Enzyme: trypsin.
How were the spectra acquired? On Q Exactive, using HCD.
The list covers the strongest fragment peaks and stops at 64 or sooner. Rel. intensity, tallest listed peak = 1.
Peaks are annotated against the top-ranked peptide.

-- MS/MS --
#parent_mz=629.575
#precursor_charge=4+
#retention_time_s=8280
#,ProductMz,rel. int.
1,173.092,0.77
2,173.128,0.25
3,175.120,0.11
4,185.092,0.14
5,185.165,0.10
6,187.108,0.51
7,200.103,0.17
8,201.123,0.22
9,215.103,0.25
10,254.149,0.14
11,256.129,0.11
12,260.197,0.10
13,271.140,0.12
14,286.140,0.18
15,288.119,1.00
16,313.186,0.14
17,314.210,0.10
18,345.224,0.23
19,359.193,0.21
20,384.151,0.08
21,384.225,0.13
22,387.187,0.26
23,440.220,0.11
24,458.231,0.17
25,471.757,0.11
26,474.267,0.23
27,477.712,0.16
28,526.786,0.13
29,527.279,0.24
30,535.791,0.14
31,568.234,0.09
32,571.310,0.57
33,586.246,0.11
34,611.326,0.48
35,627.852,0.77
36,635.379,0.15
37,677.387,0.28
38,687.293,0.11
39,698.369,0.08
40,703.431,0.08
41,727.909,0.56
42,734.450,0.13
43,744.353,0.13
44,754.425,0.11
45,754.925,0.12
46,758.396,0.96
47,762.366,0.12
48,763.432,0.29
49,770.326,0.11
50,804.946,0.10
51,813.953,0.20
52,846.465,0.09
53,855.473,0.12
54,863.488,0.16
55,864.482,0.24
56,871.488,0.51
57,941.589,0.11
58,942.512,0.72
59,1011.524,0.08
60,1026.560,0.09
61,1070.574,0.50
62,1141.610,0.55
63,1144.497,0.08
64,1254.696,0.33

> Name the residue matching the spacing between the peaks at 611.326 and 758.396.
Here the gap is 147.070, a match for phenylalanine (F) with its residue mass of 147.068.

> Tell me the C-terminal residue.
Arginine, R.

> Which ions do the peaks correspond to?
175.120: y1, 345.224: y3, 474.267: y4, 611.326: y5, 758.396: y6, 942.512: y8, 471.757: y8^2, 1070.574: y9, 535.791: y9^2, 1141.610: y10, 571.310: y10^2, 1254.696: y11, 627.852: y11^2, 677.387: y12^2, 727.909: y13^2, 763.432: y14^2, 813.953: y15^2, 864.482: y16^2, 173.092: b2, 288.119: b3, 387.187: b4, 687.293: b8, 526.786: y9-H2O^2, 527.279: y9-NH3^2, 754.425: y14-H2O^2, 804.946: y15-H2O^2, 855.473: y16-H2O^2, 770.326: b9-H2O, 359.193: a4, 173.128: internal TV-CO, 187.108: internal DV-CO, 200.103: internal AQ, 201.123: internal TV, 215.103: internal DV, 271.140: internal AQA, 286.140: internal ADV, 313.186: internal LAQ, 314.210: internal TVL, 384.225: internal LAQA, 754.925: y14-H2O^2 isotope

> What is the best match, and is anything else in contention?
1. TADVAGDGTTTATVLAQAIFHEGLR (firm)

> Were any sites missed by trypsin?
No.

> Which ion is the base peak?
The annotation at m/z 288.119 is b3, which stands for the first 3 residues (TAD), charge 1+.

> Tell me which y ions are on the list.
y1, y3, y4, y5, y6, y8, y9, y10, y11, y12, y13, y14, y15 and y16.